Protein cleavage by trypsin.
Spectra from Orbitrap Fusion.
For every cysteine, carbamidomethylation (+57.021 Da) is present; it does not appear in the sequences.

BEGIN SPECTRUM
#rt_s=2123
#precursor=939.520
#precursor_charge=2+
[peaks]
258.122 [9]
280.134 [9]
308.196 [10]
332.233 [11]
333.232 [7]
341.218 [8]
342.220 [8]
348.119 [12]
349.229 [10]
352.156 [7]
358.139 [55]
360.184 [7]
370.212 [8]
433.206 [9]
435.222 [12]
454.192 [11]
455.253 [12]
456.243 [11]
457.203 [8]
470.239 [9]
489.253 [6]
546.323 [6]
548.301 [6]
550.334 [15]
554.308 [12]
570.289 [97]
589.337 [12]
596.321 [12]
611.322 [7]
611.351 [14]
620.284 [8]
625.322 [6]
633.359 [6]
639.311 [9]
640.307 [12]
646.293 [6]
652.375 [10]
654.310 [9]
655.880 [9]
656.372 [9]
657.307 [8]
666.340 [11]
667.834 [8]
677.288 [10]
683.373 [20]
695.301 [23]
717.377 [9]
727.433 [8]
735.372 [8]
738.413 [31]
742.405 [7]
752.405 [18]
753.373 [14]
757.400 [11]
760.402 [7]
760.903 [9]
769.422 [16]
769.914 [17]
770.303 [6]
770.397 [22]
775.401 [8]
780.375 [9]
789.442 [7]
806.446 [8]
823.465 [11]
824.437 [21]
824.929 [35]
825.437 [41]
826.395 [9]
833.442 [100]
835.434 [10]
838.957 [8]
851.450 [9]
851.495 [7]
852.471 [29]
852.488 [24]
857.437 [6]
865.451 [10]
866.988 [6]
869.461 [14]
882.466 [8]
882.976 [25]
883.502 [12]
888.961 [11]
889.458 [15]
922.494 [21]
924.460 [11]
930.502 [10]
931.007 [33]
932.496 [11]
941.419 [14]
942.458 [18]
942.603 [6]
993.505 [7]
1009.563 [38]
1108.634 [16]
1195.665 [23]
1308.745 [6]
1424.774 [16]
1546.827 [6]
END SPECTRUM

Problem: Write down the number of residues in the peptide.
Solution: 18 amino acid residues.

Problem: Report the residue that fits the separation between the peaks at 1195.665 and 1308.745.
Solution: The residue mass of leucine or isoleucine (L/I) is 113.084, which matches the gap of 113.080.

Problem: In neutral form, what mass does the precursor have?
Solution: In daltons, 1877.025, from (m/z − 1.00728) × 2.

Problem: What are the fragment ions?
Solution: 332.23 y3 +GKK, 550.33 y5 +FA, 738.41 y7 +ST, 851.50 y8 +L, 1009.56 y10 +AS, 1108.63 y11 +V, 1195.67 y12 +S, 1308.75 y13 +L, 769.42 y15^2 +ND, 833.44 y16^2 +Q, 882.98 y17^2 +V, 341.22 b3 +LVQ, 455.25 b4 +N, 570.29 b5 +D, 683.37 b6 +L, 770.40 b7 +S, 869.46 b8 +V, 1546.83 b15, 589.34 y12-H2O^2, 760.40 y15-H2O^2, 760.90 y15-NH3^2, 824.44 y16-H2O^2, 824.93 y16-NH3^2, 666.34 b6-NH3, 752.41 b7-H2O, 753.37 b7-NH3, 851.45 b8-H2O, 922.49 b9-H2O, 742.41 a7, 930.50 prec-H2O^2, 931.01 prec-NH3^2, 457.20 internal VQND, 825.44 y16-NH3^2+i

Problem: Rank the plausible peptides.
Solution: LVQNDLSVASLSTFAGKK (confidence 99%)